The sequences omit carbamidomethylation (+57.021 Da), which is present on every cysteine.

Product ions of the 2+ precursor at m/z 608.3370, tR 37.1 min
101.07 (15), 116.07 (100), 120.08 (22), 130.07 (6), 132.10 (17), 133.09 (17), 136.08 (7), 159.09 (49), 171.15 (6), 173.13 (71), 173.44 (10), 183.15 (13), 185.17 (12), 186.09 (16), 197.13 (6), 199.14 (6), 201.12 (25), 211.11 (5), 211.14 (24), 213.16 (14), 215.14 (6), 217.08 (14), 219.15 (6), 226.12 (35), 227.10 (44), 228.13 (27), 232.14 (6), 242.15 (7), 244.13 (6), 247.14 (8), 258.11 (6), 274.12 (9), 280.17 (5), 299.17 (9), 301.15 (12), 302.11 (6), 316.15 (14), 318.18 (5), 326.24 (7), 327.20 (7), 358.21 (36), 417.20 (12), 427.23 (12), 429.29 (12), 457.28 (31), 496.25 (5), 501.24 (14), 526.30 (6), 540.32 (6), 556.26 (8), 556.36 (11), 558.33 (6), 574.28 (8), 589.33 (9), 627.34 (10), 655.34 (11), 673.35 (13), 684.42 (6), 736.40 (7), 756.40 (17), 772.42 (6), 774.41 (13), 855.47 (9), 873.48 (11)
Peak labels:
m/z 116.07: y1 +P
m/z 244.13: y2 +Q
m/z 589.33: y5 +FVV
m/z 201.12: b2 +SL
m/z 316.15: b3 +D
m/z 417.20: b4 +T
m/z 627.34: b6 +PL
m/z 774.41: b7 +F
m/z 873.48: b8 +V
m/z 226.12: y2-H2O
m/z 227.10: y2-NH3
m/z 496.25: b5-H2O
m/z 756.40: b7-H2O
m/z 855.47: b8-H2O
m/z 173.13: a2
m/z 327.20: int. VVQ
m/z 358.21: int. PLF
m/z 457.28: int. PLFV
m/z 101.07: immonium Q
m/z 120.08: immonium F
Peptide: SLDTPLFVVQP
Confidence in the match: high, 99%
PTMs: none | Chemical formula: C57H90N12O17 | Mass error: +3.9 ppm | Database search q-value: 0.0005 | Precursor neutral mass: 1214.659 Da | Cleavage: one end was not made by the enzyme | Residues the ladder does not order: S1-L2, P5-L6

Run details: Origin (species): Arabidopsis thaliana. Conditions of this sample: strain: T87 cell line; material: cultured cells; genotype: stably expressing 3xFLAG-10xHis-NRPE1 and GFP; extract: anti-FLAG affinity purified Pol V complex; medium: JPL3 medium. Digestion protease: trypsin. The instrument was Q Exactive, and the fragmentation method was HCD.